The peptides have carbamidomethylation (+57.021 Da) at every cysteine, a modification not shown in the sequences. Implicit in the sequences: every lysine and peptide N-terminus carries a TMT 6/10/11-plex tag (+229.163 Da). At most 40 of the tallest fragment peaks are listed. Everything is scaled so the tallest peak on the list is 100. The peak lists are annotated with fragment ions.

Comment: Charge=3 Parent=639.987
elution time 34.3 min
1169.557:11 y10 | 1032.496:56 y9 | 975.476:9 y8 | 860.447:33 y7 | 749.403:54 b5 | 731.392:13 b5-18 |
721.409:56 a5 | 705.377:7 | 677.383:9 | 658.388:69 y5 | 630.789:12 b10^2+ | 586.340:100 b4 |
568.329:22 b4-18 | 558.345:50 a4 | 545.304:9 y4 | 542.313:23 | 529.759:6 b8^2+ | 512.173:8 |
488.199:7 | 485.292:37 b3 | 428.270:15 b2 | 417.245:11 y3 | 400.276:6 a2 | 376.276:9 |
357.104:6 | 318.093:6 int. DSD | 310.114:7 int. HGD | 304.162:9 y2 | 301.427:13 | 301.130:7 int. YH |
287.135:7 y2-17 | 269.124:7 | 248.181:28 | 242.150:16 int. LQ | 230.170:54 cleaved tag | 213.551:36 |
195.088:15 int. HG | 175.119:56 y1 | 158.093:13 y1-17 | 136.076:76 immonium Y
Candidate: PTGTYHGDSDLQLER
Confidence: 99%
Chemical formula: C79[13C]4H129N22[15N]O29
Theoretical neutral mass: 1916.9431 Da
Intensity explained: 85%
Termini: one end was not made by the enzyme

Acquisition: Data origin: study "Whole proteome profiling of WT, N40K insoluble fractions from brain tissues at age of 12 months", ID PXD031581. The material is from Mus musculus. The enzyme used for digestion was trypsin. Run on Q Exactive HF, fragmented with HCD.